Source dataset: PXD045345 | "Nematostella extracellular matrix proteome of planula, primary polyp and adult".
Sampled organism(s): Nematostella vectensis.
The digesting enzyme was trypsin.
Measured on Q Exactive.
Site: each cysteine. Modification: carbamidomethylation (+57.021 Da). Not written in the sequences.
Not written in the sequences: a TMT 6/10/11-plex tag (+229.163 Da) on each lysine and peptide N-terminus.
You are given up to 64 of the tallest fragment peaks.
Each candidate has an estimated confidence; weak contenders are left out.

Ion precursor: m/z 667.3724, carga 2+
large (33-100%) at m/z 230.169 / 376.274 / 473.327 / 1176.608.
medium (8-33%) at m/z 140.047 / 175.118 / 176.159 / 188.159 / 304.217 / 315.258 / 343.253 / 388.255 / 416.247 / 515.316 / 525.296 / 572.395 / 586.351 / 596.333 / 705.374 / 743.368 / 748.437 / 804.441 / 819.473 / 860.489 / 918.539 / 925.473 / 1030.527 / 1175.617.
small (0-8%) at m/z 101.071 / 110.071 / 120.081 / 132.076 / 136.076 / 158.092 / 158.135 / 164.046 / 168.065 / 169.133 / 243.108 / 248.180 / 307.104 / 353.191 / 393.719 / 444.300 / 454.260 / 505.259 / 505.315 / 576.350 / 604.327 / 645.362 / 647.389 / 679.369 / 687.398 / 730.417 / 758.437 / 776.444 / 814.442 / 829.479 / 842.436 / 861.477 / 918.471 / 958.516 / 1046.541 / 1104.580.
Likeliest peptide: GW(+31.99)VTVNQLR
Estimated probability: 40%
Not ruled out: none in contention
Annotated peaks: [(175.118, "y1"), (730.417, "y6"), (829.479, "y7"), (505.259, "b2"), (604.327, "b3"), (705.374, "b4"), (804.441, "b5"), (1046.541, "b7"), (158.092, "y1-NH3"), (1030.527, "y8-NH3"), (776.444, "a5"), (101.071, "Imm-Q"), (230.169, "tag ion")]